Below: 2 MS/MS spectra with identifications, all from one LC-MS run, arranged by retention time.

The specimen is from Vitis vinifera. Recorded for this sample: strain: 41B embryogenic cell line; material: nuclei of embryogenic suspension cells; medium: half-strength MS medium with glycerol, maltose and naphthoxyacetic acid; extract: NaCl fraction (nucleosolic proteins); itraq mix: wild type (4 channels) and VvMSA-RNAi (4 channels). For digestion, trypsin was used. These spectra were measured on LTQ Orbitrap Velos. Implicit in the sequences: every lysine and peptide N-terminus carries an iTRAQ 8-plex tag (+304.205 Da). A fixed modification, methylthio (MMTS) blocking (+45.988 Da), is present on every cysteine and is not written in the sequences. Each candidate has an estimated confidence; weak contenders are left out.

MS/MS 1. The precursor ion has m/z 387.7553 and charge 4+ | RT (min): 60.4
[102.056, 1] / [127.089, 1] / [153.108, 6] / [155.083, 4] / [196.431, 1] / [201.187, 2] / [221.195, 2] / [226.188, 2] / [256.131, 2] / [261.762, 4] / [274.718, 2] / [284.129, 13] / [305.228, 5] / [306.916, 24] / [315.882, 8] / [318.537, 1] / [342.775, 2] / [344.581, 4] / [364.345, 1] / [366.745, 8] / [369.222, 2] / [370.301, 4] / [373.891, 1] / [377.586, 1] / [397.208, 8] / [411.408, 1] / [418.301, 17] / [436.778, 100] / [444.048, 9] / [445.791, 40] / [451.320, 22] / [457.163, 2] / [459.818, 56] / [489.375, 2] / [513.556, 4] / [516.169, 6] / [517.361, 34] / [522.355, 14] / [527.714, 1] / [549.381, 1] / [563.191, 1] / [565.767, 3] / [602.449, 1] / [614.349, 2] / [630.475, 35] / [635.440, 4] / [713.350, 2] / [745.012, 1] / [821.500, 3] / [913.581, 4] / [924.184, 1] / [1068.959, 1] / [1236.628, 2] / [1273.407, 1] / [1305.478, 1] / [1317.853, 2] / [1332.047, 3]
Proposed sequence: LVLPGELAK
Probability correct: 0.98
Close rivals: none
Mods: only the fixed ones
Theoretical neutral mass: 1546.9908 Da
Mass error: +0.8 ppm
Order not shown by the fragments: L3-P4, G5-E6
Ions assigned: 102.056 immonium E, 284.129 PGE internal, 397.208 LPGE internal, 418.301 b1, 451.320 y1, 489.375 a2, 517.361 b2, 522.355 y2, 602.449 a3, 635.440 y3, 821.500 y5, 913.581 b6

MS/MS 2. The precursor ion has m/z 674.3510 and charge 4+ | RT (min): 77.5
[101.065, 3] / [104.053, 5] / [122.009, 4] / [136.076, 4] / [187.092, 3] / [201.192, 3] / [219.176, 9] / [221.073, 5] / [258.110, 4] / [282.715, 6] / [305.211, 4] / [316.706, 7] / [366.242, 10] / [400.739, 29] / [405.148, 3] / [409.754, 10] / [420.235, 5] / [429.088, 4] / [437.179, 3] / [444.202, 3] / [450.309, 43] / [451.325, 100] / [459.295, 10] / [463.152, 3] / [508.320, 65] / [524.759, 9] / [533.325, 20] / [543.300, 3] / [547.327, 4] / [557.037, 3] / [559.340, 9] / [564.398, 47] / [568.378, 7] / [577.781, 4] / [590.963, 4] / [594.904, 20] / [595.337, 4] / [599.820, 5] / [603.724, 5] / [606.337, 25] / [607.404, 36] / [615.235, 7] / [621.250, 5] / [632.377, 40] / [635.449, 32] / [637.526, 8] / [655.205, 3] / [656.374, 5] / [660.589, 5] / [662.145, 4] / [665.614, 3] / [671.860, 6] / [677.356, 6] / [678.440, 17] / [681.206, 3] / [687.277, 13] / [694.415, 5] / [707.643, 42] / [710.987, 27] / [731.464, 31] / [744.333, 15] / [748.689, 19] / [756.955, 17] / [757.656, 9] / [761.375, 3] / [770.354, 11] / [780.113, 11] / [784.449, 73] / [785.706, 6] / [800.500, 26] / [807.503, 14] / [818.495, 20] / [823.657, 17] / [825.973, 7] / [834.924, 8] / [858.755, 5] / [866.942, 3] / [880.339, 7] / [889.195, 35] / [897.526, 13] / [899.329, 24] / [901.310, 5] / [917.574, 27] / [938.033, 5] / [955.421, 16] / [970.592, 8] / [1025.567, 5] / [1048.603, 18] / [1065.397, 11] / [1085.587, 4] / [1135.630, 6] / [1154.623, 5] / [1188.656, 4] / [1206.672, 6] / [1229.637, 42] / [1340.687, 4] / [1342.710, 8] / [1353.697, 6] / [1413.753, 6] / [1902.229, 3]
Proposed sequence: DLVVSVMSAM[+15.9949]GEEQICALK via the M+1 peak
Probability correct: 0.99
Close rivals: none
Mods: oxidation on M10
Theoretical neutral mass: 2692.3769 Da
Organism: Vitis vinifera
Order not shown by the fragments: G11-E12
Ions assigned: 104.053 immonium M, 282.715 y2 2+, 305.211 intact tag, 405.148 AM[+15.9949]GE internal, 420.235 b1, 451.325 y1, 463.152 M[+15.9949]GEE internal, 533.325 b2, 564.398 y2, 632.377 b3, 635.449 y3, 731.464 b4, 784.449 y4, 800.500 b5-H2O, 818.495 b5, 897.526 y5, 917.574 b6, 1025.567 y6, 1048.603 b7, 1135.630 b8, 1154.623 y7, 1188.656 b9-H2O, 1206.672 b9, 1340.687 y9, 1353.697 b10